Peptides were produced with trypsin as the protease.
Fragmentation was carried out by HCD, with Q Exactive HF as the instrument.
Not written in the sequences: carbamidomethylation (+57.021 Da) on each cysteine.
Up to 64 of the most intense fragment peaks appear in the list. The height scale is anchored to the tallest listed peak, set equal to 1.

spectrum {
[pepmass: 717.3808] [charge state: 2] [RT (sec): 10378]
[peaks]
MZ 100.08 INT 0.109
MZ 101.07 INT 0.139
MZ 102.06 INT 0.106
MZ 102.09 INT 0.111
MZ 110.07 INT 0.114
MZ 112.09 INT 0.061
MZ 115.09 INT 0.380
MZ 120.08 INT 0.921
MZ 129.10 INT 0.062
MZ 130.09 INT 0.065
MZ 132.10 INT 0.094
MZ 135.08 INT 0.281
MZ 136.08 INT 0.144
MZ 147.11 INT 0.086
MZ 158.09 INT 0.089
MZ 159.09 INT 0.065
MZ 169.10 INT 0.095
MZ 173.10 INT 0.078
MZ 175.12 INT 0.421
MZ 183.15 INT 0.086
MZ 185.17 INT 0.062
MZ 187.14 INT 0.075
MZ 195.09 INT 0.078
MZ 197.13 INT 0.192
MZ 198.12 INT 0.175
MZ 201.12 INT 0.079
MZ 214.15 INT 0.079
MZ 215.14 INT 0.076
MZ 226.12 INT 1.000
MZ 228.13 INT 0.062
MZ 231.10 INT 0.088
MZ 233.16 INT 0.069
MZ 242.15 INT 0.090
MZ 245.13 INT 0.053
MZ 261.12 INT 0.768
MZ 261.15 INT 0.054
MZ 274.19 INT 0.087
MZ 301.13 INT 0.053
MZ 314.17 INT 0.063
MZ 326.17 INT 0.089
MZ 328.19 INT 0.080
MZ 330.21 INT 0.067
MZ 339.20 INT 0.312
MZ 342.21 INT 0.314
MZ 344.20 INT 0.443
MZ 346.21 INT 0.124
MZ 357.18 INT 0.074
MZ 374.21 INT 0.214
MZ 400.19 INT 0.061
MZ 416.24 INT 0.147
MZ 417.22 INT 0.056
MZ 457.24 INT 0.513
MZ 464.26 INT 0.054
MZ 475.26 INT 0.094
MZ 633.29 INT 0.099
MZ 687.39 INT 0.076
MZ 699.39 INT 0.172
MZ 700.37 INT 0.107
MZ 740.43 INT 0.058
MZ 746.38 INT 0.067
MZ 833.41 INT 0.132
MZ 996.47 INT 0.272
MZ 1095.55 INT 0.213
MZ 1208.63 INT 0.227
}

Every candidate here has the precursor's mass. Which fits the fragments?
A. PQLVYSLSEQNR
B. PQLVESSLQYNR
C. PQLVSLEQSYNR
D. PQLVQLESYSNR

Answer: A

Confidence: 99%
Marked peaks:
101.07  immonium Q
102.06  immonium E
112.09  immonium R-NH3
136.08  immonium Y
158.09  y1-NH3
175.12  y1
198.12  a2
226.12  b2
339.20  b3
400.19  y3-NH3
417.22  y3
633.29  y5
746.38  y6
833.41  y7
996.47  y8
1095.55  y9
1208.63  y10